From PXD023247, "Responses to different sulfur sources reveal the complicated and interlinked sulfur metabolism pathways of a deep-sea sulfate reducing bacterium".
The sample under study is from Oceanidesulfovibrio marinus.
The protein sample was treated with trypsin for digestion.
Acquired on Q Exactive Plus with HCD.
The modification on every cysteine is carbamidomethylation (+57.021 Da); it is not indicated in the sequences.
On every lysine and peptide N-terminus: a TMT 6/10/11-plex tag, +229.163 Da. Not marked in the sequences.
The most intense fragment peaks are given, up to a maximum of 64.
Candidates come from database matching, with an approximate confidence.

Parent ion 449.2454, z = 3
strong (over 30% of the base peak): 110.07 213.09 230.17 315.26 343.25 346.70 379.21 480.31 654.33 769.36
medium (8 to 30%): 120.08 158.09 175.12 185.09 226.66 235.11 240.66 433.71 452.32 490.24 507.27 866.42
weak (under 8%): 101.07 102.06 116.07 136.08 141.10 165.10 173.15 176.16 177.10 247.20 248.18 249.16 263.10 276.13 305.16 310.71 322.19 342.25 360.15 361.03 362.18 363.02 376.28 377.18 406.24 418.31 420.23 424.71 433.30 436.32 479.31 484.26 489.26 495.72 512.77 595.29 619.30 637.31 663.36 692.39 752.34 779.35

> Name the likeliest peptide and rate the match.
IHPDFQGFR (confidence 99%)

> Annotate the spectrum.
imm. Q = 101.07 | imm. H = 110.07 | imm. F = 120.08 | y1-NH3 = 158.09 | y1 = 175.12 | internal-PD-CO = 185.09 | internal-PD = 213.09 | cleaved tag = 230.17 | internal-DF-CO = 235.11 | b2 2+ = 240.66 | internal-DF = 263.10 | internal-FQ = 276.13 | y2-NH3 = 305.16 | a1 = 315.26 | y2 = 322.19 | b1 = 343.25 | b4 2+ = 346.70 | internal-PDF = 360.15 | y3-NH3 = 362.18 | y3 = 379.21 | b5 2+ = 420.23 | y7-H2O 2+ = 424.71 | y7 2+ = 433.71 | a2 = 452.32 | b2 = 480.31 | b6 2+ = 484.26 | y4-H2O = 489.26 | y4-NH3 = 490.24 | y4 = 507.27 | b7 2+ = 512.77 | y5-NH3 = 637.31 | y5 = 654.33 | b4 = 692.39 | y6-NH3 = 752.34 | y6 = 769.36 | y7 = 866.42

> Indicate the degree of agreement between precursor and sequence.
Using the theoretical m/z of 449.2453, one obtains an error of +0.2 ppm.

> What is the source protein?
Amidohydrolase (DQK91_00445, A0A6P1ZPI1), residues 136 to 144 (not unique: other genes encoding it, 1).

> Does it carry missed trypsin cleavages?
It has none.

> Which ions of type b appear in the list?
b1, b2, b4, b5, b6 and b7.